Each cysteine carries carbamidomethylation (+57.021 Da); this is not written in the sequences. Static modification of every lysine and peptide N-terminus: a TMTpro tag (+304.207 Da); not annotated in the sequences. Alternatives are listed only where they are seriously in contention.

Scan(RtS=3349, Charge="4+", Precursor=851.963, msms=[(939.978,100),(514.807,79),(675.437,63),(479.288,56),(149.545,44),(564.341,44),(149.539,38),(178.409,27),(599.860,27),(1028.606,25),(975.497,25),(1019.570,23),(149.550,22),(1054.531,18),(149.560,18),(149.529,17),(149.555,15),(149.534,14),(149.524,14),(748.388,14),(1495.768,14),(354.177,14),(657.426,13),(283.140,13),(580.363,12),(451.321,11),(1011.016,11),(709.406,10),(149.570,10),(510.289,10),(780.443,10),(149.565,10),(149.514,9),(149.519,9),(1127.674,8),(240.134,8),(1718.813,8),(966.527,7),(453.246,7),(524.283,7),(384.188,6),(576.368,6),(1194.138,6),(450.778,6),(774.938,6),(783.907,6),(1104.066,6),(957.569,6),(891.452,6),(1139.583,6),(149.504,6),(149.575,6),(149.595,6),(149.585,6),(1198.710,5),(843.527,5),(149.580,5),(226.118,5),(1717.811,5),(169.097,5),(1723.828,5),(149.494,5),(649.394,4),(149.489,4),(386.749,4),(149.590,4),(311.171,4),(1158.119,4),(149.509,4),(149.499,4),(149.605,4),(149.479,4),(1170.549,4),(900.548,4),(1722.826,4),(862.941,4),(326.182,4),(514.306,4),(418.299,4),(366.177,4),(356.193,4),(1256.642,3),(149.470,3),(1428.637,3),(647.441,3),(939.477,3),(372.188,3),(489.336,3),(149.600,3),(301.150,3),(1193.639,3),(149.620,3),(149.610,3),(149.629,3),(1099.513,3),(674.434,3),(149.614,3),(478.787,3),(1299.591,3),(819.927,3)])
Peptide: not identified

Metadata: The sample was sourced from Homo sapiens. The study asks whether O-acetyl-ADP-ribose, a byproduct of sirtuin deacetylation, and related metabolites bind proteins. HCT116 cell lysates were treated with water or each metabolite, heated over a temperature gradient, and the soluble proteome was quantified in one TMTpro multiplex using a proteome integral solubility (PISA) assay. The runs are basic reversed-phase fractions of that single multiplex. The sample: strain: HCT116; material: cell lysate; extract: soluble fraction after 48-58 °C heat gradient; multiplexed treatments: water control, O-acetyl-ADP-ribose, ADP-ribose, nicotinamide, NAD, AMP (1 mM each). Digest: trypsin. Data were collected with HCD fragmentation on Orbitrap Fusion Lumos.